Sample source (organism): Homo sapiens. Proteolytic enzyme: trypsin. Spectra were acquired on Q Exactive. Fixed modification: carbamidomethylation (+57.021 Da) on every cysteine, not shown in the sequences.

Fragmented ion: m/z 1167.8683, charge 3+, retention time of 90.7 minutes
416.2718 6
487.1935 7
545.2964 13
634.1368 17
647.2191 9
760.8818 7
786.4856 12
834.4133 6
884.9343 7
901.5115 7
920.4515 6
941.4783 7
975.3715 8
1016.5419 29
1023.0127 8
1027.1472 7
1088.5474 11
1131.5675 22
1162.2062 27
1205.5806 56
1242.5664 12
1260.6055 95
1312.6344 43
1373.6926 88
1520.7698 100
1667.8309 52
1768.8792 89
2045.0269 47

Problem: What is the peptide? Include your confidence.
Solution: QFGGNCDVDVSFMYLTFFLEDDDKLEQIR, 99%

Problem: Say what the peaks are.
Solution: 545.2964 -> y(4); 786.4856 -> y(6); 901.5115 -> y(7); 1016.5419 -> y(8); 1131.5675 -> y(9); 1260.6055 -> y(10); 1373.6926 -> y(11); 1520.7698 -> y(12); 760.8818 -> y(12)²⁺; 1667.8309 -> y(13); 834.4133 -> y(13)²⁺; 1768.8792 -> y(14); 884.9343 -> y(14)²⁺; 941.4783 -> y(15)²⁺; 2045.0269 -> y(16); 1023.0127 -> y(16)²⁺; 1088.5474 -> y(17)²⁺; 1205.5806 -> y(19)²⁺; 1312.6344 -> y(21)²⁺; 487.1935 -> b(5)-NH3; 647.2191 -> b(6)-NH3; 975.3715 -> b(9)-H2O; 1162.2062 -> precursor-NH3³⁺

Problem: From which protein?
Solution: Tryptophan--tRNA ligase, cytoplasmic (WARS1, P23381), residues 389 to 417.